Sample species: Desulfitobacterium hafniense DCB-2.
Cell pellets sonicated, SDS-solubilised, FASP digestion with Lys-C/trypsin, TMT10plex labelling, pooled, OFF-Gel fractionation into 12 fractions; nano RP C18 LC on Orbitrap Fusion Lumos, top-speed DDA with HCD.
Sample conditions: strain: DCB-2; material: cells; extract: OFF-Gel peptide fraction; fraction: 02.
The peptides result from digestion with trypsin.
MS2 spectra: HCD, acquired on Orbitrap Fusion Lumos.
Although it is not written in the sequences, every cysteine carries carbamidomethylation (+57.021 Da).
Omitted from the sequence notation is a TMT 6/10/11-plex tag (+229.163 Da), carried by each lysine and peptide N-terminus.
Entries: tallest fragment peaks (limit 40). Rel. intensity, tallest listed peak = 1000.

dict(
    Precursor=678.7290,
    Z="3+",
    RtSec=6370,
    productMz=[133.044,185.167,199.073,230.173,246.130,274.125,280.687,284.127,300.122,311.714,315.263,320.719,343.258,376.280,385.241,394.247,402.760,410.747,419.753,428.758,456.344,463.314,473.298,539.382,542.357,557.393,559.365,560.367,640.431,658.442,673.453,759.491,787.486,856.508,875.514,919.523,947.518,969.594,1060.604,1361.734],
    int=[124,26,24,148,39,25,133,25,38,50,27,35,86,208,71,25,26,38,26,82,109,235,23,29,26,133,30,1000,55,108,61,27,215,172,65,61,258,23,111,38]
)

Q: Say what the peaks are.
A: 376.280 is y1 | 463.314 is y2 | 560.367 is y3 | 280.687 is y3^2 | 673.453 is y4 | 875.514 is y6 | 343.258 is b1 | 456.344 is b2 | 557.393 is b3 | 658.442 is b4 | 787.486 is b5 | 947.518 is b6 | 1060.604 is b7 | 1361.734 is b10 | 542.357 is y3-H2O | 539.382 is b3-H2O | 640.431 is b4-H2O | 315.263 is a1 | 759.491 is a5 | 919.523 is a6 | 246.130 is CL-CO internal | 274.125 is CL internal | 133.044 is immonium C(cam) | 230.173 is whole tag

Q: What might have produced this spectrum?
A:
1. LLTTECLVSDIPSK (0.99)

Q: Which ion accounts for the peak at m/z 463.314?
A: Ion: y2. m/z: 463.314. Corresponds to the last 2 residues (SK), charge 1+.

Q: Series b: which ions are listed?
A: b1, b2, b3, b4, b5, b6, b7 and b10.